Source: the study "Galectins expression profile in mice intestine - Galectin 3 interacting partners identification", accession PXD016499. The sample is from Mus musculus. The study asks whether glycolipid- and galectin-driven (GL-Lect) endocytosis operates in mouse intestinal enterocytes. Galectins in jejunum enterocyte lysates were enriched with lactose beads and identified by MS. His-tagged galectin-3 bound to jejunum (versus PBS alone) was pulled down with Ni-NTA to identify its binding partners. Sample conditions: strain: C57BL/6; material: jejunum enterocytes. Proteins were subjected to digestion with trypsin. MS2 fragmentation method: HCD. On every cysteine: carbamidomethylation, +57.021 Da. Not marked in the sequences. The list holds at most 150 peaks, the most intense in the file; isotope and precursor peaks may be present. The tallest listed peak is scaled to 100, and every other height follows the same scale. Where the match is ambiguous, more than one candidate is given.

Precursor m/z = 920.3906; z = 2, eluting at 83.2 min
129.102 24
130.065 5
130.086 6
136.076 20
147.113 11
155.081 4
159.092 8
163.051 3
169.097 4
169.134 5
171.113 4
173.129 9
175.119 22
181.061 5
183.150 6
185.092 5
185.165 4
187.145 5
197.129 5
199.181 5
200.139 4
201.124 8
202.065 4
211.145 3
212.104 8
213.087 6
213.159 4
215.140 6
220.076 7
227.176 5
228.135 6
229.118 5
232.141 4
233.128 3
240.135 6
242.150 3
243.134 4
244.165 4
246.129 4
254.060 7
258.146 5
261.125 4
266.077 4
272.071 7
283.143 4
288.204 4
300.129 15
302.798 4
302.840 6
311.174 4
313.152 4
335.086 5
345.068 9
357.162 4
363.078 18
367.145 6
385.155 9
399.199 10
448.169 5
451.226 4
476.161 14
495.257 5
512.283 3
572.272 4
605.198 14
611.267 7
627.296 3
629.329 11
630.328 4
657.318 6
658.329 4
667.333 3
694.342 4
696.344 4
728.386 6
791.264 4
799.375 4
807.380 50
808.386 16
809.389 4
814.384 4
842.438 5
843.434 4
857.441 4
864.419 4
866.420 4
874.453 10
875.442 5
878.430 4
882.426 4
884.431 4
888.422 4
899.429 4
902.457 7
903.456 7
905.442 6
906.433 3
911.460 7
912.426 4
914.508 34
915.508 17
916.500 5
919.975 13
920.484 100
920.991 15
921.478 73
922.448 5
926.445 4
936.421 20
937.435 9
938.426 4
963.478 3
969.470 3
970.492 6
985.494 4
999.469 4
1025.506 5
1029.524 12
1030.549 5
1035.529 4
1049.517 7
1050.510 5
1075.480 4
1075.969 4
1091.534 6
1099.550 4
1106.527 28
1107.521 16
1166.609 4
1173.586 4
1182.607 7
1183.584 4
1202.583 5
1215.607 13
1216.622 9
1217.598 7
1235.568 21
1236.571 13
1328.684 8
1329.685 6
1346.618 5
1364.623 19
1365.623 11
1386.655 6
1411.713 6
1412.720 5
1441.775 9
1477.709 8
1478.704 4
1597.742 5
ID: [+42.0106]-CCLEEGLEPVCFER
Posterior probability: 0.90
Calculated monoisotopic mass: 1838.7637 Da | Precursor error: +1.6 ppm | Share of listed intensity explained: 26% | Neutral mass: 1838.767 Da | Residues the ladder does not order: C1-C2, P9-V10, F12-E13
Fragment matches:
175.119: y1+
451.226: y3+
611.267: y4+
807.380: y6+
936.421: y7+
1049.517: y8+
1106.527: y9+
1235.568: y10+
1364.623: y11+
1477.709: y12+
363.078: b2+
476.161: b3+
605.198: b4+
791.264: b6+
1346.618: y11-H2O+
345.068: b2-H2O+
335.086: a2+
448.169: a3+
808.386: y6+ isotope
809.389: y6+ 2nd isotope
1107.521: y9+ isotope
1236.571: y10+ isotope
1365.623: y11+ isotope
1478.704: y12+ isotope